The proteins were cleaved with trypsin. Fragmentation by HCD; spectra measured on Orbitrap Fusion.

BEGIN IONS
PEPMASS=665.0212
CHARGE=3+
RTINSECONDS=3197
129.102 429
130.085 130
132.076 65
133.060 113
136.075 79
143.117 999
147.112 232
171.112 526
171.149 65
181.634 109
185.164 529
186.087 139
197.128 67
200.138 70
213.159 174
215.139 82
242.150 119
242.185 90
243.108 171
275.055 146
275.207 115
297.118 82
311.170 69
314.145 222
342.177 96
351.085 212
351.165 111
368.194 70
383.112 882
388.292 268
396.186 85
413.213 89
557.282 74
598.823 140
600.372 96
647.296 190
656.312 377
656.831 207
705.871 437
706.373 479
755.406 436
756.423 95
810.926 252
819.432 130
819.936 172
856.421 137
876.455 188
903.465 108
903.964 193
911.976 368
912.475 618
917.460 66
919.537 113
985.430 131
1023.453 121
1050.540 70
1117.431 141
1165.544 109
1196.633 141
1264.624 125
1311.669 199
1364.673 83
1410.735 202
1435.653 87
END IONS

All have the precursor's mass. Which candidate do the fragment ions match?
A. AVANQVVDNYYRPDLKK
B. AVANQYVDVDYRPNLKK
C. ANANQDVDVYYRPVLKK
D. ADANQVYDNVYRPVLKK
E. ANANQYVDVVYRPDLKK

The answer is A.

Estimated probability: 99%
Fragment matches:
mz,ion
147.112,y1
275.207,y2
388.292,y3
600.372,y5
919.537,y7
1196.633,y9
598.823,y9^2
1311.669,y10
1410.735,y11
705.871,y11^2
755.406,y12^2
819.432,y13^2
876.455,y14^2
911.976,y15^2
171.112,b2
242.150,b3
129.102,y1-H2O
130.085,y1-NH3
810.926,y13-NH3^2
903.465,y15-NH3^2
143.117,a2
186.087,int. AN
242.185,int. LK
243.108,int. NQ
314.145,int. ANQ
342.177,int. NQV
413.213,int. VANQ
136.075,imm. Y
706.373,y11^2 M+1
819.936,y13^2 M+1
903.964,y15-NH3^2 M+1
912.475,y15^2 M+1